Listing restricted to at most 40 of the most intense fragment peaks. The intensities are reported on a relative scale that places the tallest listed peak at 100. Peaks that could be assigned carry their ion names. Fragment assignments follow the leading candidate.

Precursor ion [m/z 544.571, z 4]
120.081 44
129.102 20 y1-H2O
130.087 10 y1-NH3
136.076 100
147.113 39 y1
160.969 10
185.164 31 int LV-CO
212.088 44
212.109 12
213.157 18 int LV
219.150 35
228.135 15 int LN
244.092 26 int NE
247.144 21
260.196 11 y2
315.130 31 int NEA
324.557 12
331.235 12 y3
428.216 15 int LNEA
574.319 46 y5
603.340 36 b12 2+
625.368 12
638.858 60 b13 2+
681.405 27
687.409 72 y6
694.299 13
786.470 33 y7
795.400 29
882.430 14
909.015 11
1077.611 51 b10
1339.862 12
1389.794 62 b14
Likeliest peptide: RPTIGRPIAN(deam)AGALVLNEALK (0.90)
Chemical formula: C96H167N29O28 | Theoretical neutral mass: 2174.2535 Da | Matched intensity: 60% | Organism: Bacillus subtilis | Neutral mass: 2174.255 Da | Order taken from the database: R1-N10, A11-G12, N17-E18

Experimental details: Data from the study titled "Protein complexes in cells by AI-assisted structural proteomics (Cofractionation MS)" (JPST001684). The sample comes from Bacillus subtilis subsp. subtilis str. 168. For digestion, trypsin was used. The instrument used was Q Exactive.